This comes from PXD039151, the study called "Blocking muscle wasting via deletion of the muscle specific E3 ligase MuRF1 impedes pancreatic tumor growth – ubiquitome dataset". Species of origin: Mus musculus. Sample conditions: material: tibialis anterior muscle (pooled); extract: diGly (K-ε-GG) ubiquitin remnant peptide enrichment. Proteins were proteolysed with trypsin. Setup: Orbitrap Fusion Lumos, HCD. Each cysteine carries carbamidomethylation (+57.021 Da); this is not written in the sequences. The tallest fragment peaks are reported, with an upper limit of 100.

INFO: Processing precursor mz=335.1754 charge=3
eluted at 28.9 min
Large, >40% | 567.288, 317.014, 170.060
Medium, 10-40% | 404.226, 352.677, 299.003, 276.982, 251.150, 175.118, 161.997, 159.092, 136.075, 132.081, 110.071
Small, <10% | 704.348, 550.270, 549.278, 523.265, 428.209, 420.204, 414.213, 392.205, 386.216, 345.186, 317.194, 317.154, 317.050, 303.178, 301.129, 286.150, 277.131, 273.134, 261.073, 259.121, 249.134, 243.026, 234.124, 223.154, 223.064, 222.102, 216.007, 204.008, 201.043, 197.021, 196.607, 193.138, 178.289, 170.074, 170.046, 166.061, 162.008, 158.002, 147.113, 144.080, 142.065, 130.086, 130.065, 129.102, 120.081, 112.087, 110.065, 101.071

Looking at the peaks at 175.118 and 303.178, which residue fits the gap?
The residue matching the gap of 128.060 is glutamine (Q), residue mass 128.059.

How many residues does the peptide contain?
Its length is 7 residues.

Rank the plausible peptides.
- WLHYTQR, 99%

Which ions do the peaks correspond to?
101.07: Q immonium, 110.07: H immonium, 112.09: R-17 immonium, 136.08: Y immonium, 159.09: W immonium, 175.12: y1, 286.15: y2-17, 303.18: y2, 352.68: y5^2, 386.22: y3-18, 404.23: y3, 414.21: internal LHY, 549.28: y4-18, 567.29: y4, 704.35: y5

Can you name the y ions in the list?
y1, y2, y3, y4 and y5.